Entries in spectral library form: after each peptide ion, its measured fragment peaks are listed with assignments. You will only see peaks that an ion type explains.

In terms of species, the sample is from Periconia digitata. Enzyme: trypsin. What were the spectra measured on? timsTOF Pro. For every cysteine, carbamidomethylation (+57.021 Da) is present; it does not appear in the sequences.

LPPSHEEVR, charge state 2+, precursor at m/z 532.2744
211.142(1%) <b2>,257.158(1%) <y2-NH3>,274.182(3%) <y2>,
378.684(1%) <y6²⁺>,395.228(1%) <b4>,403.222(2%) <y3>,
418.207(2%) <y7-H2O²⁺>,466.732(2%) <y8-H2O²⁺>,515.239(1%) <y4-NH3>,
523.772(6%) <precursor-NH3²⁺>,669.330(4%) <y5>,756.360(11%) <y6>,
790.373(2%) <b7>,836.388(1%) <y7-NH3>,853.410(100%) <y7>,
950.471(83%) <y8>
Posterior probability: 0.99

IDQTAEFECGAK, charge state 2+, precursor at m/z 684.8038
201.125(1%) <a2>,229.113(2%) <b2>,275.170(2%) <y3>,
339.163(2%) <b3-H2O>,357.171(16%) <b3>,416.172(3%) <int(DQTA)>,
435.198(13%) <y4>,440.208(6%) <b4-H2O>,456.201(1%) <y8²⁺>,
458.219(16%) <b4>,506.723(2%) <y9²⁺>,511.244(5%) <b5-H2O>,
529.257(17%) <b5>,564.239(27%) <y5>,630.302(3%) <a6>,
640.288(3%) <b6-H2O>,641.279(4%) <b6-NH3>,658.293(14%) <b6>,
693.288(2%) <y6-H2O>,711.306(62%) <y6>,788.333(2%) <b7-NH3>,
805.360(2%) <b7>,822.341(7%) <y7-H2O>,840.351(94%) <y7>,
893.371(1%) <y8-H2O>,911.389(91%) <y8>,916.400(2%) <b8-H2O>,
934.403(2%) <b8>,994.415(8%) <y9-H2O>,1012.436(100%) <y9>,
1122.483(65%) <y10-H2O>,1123.470(14%) <y10-NH3>,1140.489(64%) <y10>,
1237.496(31%) <y11-H2O>,1255.523(46%) <y11>,1368.599(95%) <precursor>
Posterior probability: 0.99

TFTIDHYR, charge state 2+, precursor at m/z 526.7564
221.122(5%) <a2>,249.117(2%) <b2>,332.155(3%) <b3-H2O>,
338.179(3%) <y2>,350.167(3%) <b3>,475.235(16%) <y3>,
560.262(1%) <b5-H2O>,572.254(1%) <y4-H2O>,573.240(3%) <y4-NH3>,
590.262(30%) <y4>,686.318(2%) <y5-NH3>,703.346(33%) <y5>,
715.329(1%) <b6>,804.394(100%) <y6>,878.398(1%) <b7>,
933.445(7%) <y7-H2O>,951.468(14%) <y7>,1052.506(26%) <precursor>
Posterior probability: 0.99